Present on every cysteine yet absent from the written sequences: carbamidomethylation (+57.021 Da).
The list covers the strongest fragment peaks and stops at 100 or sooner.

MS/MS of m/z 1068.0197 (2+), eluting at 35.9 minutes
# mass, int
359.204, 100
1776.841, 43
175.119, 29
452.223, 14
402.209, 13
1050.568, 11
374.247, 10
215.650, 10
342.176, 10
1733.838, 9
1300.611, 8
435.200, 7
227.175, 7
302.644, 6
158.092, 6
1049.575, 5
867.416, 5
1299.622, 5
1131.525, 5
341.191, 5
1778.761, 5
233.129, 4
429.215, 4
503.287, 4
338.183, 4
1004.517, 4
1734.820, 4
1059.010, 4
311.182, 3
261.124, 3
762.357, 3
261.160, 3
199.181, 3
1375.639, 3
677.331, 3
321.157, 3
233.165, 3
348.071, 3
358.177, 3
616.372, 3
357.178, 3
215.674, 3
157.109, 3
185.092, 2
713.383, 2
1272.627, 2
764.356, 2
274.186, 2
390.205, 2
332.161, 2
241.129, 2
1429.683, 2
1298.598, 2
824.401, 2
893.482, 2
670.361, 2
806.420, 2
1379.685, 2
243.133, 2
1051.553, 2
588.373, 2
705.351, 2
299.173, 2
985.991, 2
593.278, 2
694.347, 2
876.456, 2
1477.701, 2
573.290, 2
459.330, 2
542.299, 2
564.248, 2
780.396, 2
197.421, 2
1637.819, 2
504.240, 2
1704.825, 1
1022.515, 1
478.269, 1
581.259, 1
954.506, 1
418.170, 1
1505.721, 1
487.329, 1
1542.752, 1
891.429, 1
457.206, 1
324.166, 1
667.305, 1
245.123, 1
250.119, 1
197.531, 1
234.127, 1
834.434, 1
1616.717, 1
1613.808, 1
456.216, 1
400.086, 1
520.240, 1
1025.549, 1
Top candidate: GSTRPPCFVEINFVGDPSR
Estimated confidence: probable, 90%
PTMs: only the fixed ones
Formula: C93H143N27O29S
Monoisotopic mass: 2134.0266 Da
Precursor error: -0.8 ppm
Protein: Leucine aminopeptidase protein (EmuJ_001133600, A0A068YN75)
Species: Echinococcus multilocularis
Observed mass: 2134.025 Da
Order not fixed by the main ion series: G1-R4, P5-C7, F8-E10, N12-F13, V14-D16, P17-S18
Identified fragments: y1-H2O (157.109) | y1-NH3 (158.092) | y1 (175.119) | int PS (185.092) | int EI (243.133) | y2-NH3 (245.123) | y3-H2O (341.191) | y3-NH3 (342.176) | int EIN (357.178) | y3 (359.204) | b4 (402.209) | y4-H2O (456.216) | y4-NH3 (457.206) | y15++ (867.416) | y8 (891.429) | y9 (1004.517) | prec-H2O++ (1059.010) | b10 (1131.525) | y12 (1379.685) | b13 (1505.721) | y15 (1733.838) | b16 (1776.841)

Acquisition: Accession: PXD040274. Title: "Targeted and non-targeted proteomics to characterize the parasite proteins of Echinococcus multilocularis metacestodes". Sample source (organism): Echinococcus multilocularis. Experimental condition: material: metacestode vesicle tissue; method: nanoLC C18, Q Exactive, data-dependent label-free. Cleavage enzyme: trypsin. Fragmentation = HCD.